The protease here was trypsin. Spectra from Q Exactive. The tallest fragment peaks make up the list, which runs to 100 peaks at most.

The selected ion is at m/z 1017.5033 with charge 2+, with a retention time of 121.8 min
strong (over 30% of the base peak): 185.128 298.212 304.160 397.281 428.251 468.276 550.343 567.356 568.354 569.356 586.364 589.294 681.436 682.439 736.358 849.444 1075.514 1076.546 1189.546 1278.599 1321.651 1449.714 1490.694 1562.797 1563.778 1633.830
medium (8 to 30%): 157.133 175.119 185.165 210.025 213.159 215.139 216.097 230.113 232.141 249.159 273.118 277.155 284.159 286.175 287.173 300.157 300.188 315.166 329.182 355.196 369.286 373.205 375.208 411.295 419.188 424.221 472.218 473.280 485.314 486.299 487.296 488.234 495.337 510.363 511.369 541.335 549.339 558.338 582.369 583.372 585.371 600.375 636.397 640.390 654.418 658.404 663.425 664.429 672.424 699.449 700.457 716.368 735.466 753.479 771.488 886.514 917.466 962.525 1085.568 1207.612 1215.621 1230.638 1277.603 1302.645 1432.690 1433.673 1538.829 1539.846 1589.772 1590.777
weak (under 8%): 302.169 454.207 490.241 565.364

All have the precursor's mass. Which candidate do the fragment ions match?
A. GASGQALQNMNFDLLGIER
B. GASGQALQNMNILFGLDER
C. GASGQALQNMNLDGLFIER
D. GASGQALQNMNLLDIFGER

Chosen: B (GASGQALQNMNILFGLDER).

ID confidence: secure
Marked peaks:
- y5, 589.294
- y12, 1449.714
- y2, 304.160
- y7, 849.444
- y11, 1321.651
- y6, 736.358
- y13, 1562.797
- y14, 1633.830
- y10, 1207.612
- y1, 175.119
- b4, 273.118
- y3, 419.188
- y12-NH3, 1432.690
- b3, 216.097
- y8, 962.525
- b6, 472.218
- b6-H2O, 454.207